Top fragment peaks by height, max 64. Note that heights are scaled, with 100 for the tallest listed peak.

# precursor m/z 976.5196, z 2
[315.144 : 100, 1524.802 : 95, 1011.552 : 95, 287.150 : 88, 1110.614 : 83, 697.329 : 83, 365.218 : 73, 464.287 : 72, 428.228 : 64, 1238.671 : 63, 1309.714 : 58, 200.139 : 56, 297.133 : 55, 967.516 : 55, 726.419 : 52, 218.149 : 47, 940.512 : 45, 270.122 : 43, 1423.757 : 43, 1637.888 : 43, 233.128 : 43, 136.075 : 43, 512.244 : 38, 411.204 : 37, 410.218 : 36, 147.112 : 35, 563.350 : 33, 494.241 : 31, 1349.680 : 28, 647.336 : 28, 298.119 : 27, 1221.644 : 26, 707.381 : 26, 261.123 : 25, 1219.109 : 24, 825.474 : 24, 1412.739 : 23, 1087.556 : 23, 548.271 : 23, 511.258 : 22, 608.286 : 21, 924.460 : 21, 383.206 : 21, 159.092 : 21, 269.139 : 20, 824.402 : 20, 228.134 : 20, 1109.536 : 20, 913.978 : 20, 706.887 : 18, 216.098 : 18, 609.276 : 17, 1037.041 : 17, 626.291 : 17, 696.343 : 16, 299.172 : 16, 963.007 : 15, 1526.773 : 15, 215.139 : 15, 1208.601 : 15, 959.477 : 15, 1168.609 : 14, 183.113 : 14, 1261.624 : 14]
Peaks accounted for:
- 147.112: y1
- 218.149: y2
- 365.218: y3
- 464.287: y4
- 563.350: y5
- 726.419: y6
- 825.474: y7
- 940.512: y8
- 1011.552: y9
- 1110.614: y10
- 1238.671: y11
- 1309.714: y12
- 1423.757: y13
- 1524.802: y14
- 1637.888: y15
- 315.144: b2
- 428.228: b3
- 200.139: y2-H2O
- 1221.644: y11-NH3
- 297.133: b2-H2O
- 298.119: b2-NH3
- 410.218: b3-H2O
- 411.204: b3-NH3
- 511.258: b4-H2O
- 512.244: b4-NH3
- 626.291: b5-NH3
- 696.343: b6-H2O
- 697.329: b6-NH3
- 824.402: b7-H2O
- 924.460: b8-NH3
- 1109.536: b10-H2O
- 1208.601: b11-H2O
- 287.150: a2
- 967.516: parent-H2O(2+)
- 215.139: internal IT
- 216.098: internal TN
- 228.134: internal QV
- 299.172: internal AQV
- 136.075: Y immonium
- 159.092: W immonium
Ranked matches: {"QWITNAQVADVYVVFAK": 0.99}
Mods: none
Precursor mass error: +2.2 ppm
Observed mass: 1951.025 Da

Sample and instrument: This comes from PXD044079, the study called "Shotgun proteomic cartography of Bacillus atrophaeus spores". Source species: Bacillus atrophaeus ATCC 9372. Sample details: strain: ATCC 9372; material: spores; extract: SDS-PAGE single band, trypsin digest. The enzyme used for digestion was trypsin. The measurements were made on Q Exactive HF.